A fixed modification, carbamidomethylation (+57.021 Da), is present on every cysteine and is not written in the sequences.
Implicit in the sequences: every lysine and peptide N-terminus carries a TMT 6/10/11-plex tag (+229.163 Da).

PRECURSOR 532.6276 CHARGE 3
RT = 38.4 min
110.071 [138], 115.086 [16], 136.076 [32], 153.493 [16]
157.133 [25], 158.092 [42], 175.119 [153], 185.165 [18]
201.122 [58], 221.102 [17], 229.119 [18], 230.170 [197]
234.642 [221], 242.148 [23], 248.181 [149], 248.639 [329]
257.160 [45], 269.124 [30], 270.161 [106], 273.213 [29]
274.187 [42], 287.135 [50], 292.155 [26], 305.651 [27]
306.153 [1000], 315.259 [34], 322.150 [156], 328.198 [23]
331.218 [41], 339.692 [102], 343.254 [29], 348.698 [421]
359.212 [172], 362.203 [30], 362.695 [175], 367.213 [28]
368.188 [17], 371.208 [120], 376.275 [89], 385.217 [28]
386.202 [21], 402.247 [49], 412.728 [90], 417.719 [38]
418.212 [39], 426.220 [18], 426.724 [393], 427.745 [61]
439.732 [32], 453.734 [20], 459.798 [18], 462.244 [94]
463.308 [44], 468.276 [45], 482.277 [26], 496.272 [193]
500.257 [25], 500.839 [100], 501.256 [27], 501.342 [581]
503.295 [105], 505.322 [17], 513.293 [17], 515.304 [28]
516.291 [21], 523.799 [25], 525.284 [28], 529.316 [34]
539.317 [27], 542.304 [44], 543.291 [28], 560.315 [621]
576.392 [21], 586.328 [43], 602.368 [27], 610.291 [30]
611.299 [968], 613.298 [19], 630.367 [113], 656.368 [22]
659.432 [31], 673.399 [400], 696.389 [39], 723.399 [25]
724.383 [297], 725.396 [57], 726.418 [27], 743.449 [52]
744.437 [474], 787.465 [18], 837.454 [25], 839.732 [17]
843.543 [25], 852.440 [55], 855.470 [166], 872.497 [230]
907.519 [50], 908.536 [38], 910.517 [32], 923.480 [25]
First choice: EHDIQALGTQVR 99%
Molecular formula: C65[13C]4H115N20[15N]O22
Theoretical neutral mass: 1594.8630 Da
Precursor error: -1.3 ppm
Cleavages seen: 11 of 11
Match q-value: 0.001
Observed mass: 1594.861 Da
Stretches of unproven order: none
Marked peaks: b3^2+ at 306.153, b3 at 611.299, y5 at 560.315, y7 at 744.437, y6 at 673.399, b5^2+ at 426.724, b2^2+ at 248.639, b4 at 724.383, y8 at 872.497, whole tag at 230.170, b2 at 496.272, b4^2+ at 362.695, b1 at 359.212, y8-NH3 at 855.470, y1 at 175.119, immonium H at 110.071, y4 at 503.295, b6^2+ at 462.244, y8-H2O^2+ at 427.745, int. DI-CO at 201.122, b5 at 852.440, int. GTQ at 287.135, y3 at 402.247, a2 at 468.276, y2-NH3 at 257.160, y5-H2O at 542.304, y1-NH3 at 158.092, y2 at 274.187, a1 at 331.218, b5-NH3^2+ at 418.212, a4 at 696.389, b5-H2O^2+ at 417.719, int. GTQ-H2O at 269.124, y3-NH3 at 385.217, y5-NH3 at 543.291, y7-H2O at 726.418, b6 at 923.480, int. IQ at 242.148, y6-H2O^2+ at 328.198, y6-NH3 at 656.368, int. GTQV at 386.202, b6-NH3^2+ at 453.734, int. DI at 229.119

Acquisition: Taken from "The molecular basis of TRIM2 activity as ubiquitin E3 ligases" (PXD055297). Species listed for the study: Homo sapiens and Mus musculus. The study identifies ubiquitination substrates of the E3 ligase TRIM2 with ubiquitin-specific proximity labelling and TMT proteomics in transfected HEK293-T cells, maps TMEM106B ubiquitination sites and interactors, and profiles the full proteome of wild type versus TRIM2/TRIM3 double knockout mouse stem cell-derived neurons. The sample: method: TMT isobaric labelling, high pH reversed-phase fractionation, nanoLC-MS/MS DDA; fraction: fraction 7. Digestion: trypsin. How were the ions fragmented? By HCD.